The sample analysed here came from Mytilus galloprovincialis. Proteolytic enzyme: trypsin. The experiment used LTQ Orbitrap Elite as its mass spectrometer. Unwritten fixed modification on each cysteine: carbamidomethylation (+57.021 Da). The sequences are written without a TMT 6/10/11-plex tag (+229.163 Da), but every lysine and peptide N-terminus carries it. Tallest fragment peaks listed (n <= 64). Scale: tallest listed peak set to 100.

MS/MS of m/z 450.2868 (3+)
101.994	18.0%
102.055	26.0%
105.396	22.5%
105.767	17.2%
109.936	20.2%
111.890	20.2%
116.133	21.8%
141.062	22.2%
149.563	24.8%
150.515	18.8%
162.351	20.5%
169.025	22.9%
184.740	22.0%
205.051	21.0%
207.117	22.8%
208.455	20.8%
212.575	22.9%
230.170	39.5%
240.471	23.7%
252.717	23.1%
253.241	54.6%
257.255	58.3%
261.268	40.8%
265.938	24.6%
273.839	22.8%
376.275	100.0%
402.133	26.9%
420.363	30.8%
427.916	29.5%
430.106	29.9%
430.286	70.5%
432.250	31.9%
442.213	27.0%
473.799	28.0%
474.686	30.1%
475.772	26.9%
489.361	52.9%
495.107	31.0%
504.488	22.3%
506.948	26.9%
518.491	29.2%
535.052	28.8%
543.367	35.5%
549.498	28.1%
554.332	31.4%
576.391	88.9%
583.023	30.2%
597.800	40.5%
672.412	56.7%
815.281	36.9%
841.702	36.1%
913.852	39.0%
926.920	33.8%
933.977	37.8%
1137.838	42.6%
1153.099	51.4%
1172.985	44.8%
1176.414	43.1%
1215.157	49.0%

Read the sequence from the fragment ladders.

With a charge of 3+, the precursor at m/z 450.2868 amounts to 1347.839 Da as a neutral molecule.

In the y series, reading runs from the C-terminus and begins at water plus a proton (19.018):
y1 376.275: +357.257 = K(+229.16)
y2 489.361: +113.086 = L/I
y3 576.391: +87.030 = S
Intact peptide (MH+) less the final y ion: 772.45 = an unassigned stretch

The b ladder begins at 1.007 (a proton) and is read from the N-terminus:
b2 430.286: +429.279 = a gap (could be L/I + S, or T + V, after taking off the terminal +229.16, in either order)
b3 543.367: +113.081 = L/I
b4 672.412: +129.045 = E

Between the cleavages of b 672.412 and y 576.391, by the precursor mass: 101.05 = T

The steps fix (429.279 Da)LETSLK, where a mass stands for residues that they leave open. Each L may be isoleucine.

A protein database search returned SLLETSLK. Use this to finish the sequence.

429.279 Da is [TMT6plex]-SL, whose residues add up to 429.279.
The peptide's calculated mass is 1347.838 Da.

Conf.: 99%
Ions assigned: 376.28 -> y1, 489.36 -> y2, 576.39 -> y3, 430.29 -> b2, 543.37 -> b3, 672.41 -> b4, 102.06 -> immonium E, 230.17 -> whole tag